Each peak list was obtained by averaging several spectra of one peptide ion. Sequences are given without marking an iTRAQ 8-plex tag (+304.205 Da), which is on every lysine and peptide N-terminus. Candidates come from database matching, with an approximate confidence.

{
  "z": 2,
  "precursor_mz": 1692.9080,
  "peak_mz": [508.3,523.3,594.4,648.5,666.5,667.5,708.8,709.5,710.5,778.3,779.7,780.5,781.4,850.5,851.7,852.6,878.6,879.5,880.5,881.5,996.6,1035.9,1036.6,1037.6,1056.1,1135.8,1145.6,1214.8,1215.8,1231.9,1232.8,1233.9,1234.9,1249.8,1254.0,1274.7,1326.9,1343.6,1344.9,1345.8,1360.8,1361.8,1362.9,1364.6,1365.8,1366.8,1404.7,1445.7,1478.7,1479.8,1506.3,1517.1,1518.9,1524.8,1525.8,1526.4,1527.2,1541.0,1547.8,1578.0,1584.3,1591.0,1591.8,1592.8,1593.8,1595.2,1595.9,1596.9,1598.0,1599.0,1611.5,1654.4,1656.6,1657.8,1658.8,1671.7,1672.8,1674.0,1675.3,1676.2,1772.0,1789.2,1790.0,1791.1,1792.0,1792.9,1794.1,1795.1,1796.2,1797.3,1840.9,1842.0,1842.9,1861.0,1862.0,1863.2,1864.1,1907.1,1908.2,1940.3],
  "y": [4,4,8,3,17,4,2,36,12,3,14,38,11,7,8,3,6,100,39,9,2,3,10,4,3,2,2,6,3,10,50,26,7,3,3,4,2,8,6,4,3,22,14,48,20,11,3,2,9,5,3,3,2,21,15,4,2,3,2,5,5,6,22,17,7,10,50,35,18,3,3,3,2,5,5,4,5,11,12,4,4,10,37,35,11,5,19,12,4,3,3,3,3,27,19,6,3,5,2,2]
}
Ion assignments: 508.3 y2, 666.5 y4, 779.7 y5, 850.5 y6, 1036.6 y7, 1135.8 y8, 1232.8 y9, 1361.8 y10, 1524.8 y11, 1595.9 y12, 1794.1 y14, 1907.1 y15, 523.3 b2, 594.4 b3, 709.5 b4, 780.5 b5, 879.5 b6, 1249.8 b9, 1364.6 b10, 1478.7 b11, 1591.8 b12, 1790.0 b14, 1861.0 b15, 648.5 y4-H2O, 1214.8 y9-H2O, 1772.0 b14-H2O, 667.5 y4+i, 710.5 b4+i, 781.4 b5+i, 880.5 b6+i, 1037.6 y7+i, 1233.9 y9+i, 1362.9 y10+i, 1365.8 b10+i, 1479.8 b11+i, 1525.8 y11+i, 1592.8 b12+i, 1596.9 y12+i, 1791.1 b14+i, 1795.1 y14+i, 1862.0 b15+i, 1908.2 y15+i
Interpretation: AFADAVPSWDNIVVAYEPVWAIGTGK (almost certain, 99%)
PTMs: only the fixed ones; Calculated monoisotopic mass: 3383.8015 Da; Intensity explained: 74%; Bond coverage: 19 of 25; From protein: Triosephosphate isomerase, chloroplastic (TIM, Q9SKP6); Protein positions: 209-234; Order taken from the database: A1-F2, P7-W9, G23-T24, G25-K26

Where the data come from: This sample is of Arabidopsis thaliana origin. Peptides were fragmented with CID. Fragment m/z values are accurate only to about 0.5.